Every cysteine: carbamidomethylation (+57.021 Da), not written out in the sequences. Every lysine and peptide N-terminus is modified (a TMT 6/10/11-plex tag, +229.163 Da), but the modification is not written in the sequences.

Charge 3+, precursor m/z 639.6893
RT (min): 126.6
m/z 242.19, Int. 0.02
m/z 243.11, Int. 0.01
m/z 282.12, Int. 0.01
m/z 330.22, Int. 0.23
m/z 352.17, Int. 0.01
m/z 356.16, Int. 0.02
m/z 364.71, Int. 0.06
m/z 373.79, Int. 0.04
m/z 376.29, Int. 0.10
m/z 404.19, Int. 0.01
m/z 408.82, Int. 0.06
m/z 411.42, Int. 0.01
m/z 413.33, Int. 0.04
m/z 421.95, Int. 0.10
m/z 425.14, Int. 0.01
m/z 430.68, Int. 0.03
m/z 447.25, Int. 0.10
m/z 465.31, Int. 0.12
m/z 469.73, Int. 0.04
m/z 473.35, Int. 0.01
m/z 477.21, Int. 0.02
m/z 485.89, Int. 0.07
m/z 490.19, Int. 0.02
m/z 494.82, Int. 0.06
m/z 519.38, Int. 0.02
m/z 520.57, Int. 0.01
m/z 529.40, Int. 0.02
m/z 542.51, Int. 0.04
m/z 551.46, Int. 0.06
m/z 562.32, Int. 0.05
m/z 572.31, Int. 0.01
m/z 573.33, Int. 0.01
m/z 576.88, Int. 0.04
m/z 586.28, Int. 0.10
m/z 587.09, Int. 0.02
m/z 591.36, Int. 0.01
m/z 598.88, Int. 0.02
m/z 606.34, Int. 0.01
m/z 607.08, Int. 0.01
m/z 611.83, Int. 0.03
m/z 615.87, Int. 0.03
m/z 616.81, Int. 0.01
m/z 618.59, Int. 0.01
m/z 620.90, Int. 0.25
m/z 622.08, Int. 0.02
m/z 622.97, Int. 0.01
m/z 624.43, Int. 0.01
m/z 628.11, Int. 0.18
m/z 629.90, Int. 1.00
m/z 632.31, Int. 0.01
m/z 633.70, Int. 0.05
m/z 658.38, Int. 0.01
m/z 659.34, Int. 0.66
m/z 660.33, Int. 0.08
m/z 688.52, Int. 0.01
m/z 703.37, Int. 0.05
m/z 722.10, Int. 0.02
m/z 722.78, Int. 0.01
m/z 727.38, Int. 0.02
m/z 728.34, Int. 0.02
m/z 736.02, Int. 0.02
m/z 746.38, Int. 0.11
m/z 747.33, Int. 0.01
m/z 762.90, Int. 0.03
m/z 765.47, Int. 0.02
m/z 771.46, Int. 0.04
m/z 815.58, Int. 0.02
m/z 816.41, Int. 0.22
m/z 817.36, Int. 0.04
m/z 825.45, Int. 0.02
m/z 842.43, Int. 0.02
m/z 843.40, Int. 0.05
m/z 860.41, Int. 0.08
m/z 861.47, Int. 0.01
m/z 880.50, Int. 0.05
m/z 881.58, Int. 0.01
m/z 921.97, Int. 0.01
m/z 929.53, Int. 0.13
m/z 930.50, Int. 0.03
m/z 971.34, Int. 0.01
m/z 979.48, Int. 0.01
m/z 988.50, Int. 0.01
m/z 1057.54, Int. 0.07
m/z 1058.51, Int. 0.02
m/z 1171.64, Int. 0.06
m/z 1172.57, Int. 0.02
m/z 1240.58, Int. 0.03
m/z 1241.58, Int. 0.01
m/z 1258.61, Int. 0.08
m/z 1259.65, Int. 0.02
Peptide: CLEAILQNSPDAK (99%)
Modifications: only the fixed ones; Molecular formula: C77[13C]8H143N19[15N]2O26S; Theoretical neutral mass: 1916.0443 Da; Mass error: +0.9 ppm; Share of listed intensity explained: 76%; Neutral mass: 1916.046 Da; Specificity: one end was not made by the enzyme; Stretches of unproven order: C1-A4
Peak annotations:
b9^2+: 629.90
y4: 659.34
b9-H2O^2+: 620.90
y4^2+: 330.22
b5: 816.41
b6: 929.53
b6^2+: 465.31
y5: 746.38
y1: 376.29
y6-H2O^2+: 421.95
b8^2+: 586.28
y2: 447.25
y6: 860.41
y4 isotope: 660.33
b9: 1258.61
b7: 1057.54
b8: 1171.64
y8^2+: 551.46
y7^2+: 494.82
y6-NH3: 843.40
y3: 562.32
b4: 703.37
b12^2+: 771.46
y5^2+: 373.79
b5 isotope: 817.36
y6^2+: 430.68
b6 isotope: 930.50
b9-H2O: 1240.58
y6-H2O: 842.43
b7 isotope: 1058.51
y5-H2O: 728.34
b7^2+: 529.40
b9 isotope: 1259.65
b8 isotope: 1172.57
b9-H2O isotope: 1241.58
y6 isotope: 861.47
y5 isotope: 747.33
y7: 988.50

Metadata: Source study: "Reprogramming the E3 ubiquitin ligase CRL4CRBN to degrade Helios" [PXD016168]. The origin of the sample is Homo sapiens. Experimental condition: run type: fraction series; strain: Jurkat; material: cells; health: T-cell acute lymphoblastic leukemia cell line; time: 4 hours; tmt channels: vehicle (DMSO) x3, ALV1 1 µM, ALV2 1 µM; fraction: 5. Enzymatic digestion was performed using trypsin. Instrument: Orbitrap Fusion Lumos (fragmentation by CID). Fragment m/z values are accurate only to about 0.5.